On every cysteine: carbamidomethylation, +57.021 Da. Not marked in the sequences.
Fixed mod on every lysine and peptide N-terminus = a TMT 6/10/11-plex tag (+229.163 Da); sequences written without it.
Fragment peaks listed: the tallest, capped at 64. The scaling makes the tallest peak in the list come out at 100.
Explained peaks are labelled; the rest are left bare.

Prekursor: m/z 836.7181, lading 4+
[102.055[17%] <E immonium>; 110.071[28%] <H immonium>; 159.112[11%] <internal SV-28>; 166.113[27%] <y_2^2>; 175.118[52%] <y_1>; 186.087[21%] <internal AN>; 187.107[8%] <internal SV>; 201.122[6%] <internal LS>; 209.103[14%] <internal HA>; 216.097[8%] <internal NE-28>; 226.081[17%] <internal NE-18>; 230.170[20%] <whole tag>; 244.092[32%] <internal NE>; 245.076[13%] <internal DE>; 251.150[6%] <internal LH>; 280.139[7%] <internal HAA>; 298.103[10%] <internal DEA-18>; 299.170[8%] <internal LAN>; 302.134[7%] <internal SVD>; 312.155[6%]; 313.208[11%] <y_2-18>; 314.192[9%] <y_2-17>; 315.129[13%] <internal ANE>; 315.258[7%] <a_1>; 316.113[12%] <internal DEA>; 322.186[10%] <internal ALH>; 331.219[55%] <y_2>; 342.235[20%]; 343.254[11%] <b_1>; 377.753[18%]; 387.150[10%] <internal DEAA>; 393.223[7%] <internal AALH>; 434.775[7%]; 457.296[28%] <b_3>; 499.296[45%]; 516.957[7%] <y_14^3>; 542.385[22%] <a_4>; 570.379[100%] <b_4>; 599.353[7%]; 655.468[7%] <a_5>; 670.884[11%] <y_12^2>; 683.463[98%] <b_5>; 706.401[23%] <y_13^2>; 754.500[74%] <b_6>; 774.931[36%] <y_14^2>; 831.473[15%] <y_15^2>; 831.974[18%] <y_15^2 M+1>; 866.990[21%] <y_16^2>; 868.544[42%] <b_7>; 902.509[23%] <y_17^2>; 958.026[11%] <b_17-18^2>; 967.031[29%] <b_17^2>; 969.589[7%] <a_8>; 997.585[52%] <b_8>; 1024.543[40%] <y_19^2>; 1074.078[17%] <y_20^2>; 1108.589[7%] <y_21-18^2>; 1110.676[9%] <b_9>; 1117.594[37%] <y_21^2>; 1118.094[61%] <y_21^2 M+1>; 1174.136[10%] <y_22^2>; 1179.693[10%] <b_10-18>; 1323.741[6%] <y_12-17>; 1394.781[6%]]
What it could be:
  IGGILANELSVDEAALHAAVIAINEAIDRR, probability 0.99
Modifications: only the fixed ones; Molecular formula: C143[13C]4H248N41[15N]O46; Monoisotopic mass: 3342.8462 Da; Precursor mass error: -0.9 ppm; Backbone bonds with an ion: 18 of 29; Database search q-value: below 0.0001

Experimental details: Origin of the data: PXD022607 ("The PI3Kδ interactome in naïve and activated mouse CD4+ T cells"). This one is from Mus musculus. Conditions of this sample: material: CD4+ T cell blasts; extract: streptavidin affinity purification; mixed: p110δ-AviTag vs control pull-down, unstimulated vs TCR-stimulated. Digestion: trypsin. Mass spectrometer Q Exactive Plus, fragmentation HCD.